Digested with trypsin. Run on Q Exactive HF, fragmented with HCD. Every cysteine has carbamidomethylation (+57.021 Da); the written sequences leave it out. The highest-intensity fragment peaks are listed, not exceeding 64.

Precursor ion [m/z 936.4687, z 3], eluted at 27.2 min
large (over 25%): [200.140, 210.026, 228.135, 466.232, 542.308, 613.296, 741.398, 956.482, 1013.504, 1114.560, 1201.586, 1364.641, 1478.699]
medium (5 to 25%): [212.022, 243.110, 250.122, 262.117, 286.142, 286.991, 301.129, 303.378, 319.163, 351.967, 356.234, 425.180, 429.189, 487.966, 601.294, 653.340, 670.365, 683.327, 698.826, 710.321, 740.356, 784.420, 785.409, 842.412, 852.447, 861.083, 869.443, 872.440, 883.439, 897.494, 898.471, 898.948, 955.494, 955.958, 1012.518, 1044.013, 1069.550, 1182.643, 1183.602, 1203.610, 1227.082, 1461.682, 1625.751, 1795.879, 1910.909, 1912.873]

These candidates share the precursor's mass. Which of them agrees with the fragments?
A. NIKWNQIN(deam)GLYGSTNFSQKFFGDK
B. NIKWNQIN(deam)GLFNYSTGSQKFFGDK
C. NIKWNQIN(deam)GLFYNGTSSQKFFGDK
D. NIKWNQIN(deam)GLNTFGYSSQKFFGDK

Chosen: B (NIKWNQIN(deam)GLFNYSTGSQKFFGDK). A count of matched b and y ions gives 18 for A, 24 for B, 21 for C and 18 for D.

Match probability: 98%
Peak assignments:
- 319.16: y3
- 466.23: y4
- 613.30: y5
- 741.40: y6
- 869.44: y7
- 956.48: y8
- 1013.50: y9
- 1114.56: y10
- 1201.59: y11
- 601.29: y11 2+
- 1364.64: y12
- 1478.70: y13
- 1625.75: y14
- 1795.88: y16
- 1910.91: y17
- 955.96: y17 2+
- 228.14: b2
- 356.23: b3
- 542.31: b4
- 784.42: b6
- 897.49: b7
- 1012.52: b8
- 1069.55: b9
- 1182.64: b10
- 1461.68: y13-NH3
- 200.14: a2
- 243.11: internal NQ
- 262.12: internal FN
- 286.14: internal IN(deam)G
- 301.13: internal WN
- 429.19: internal WNQ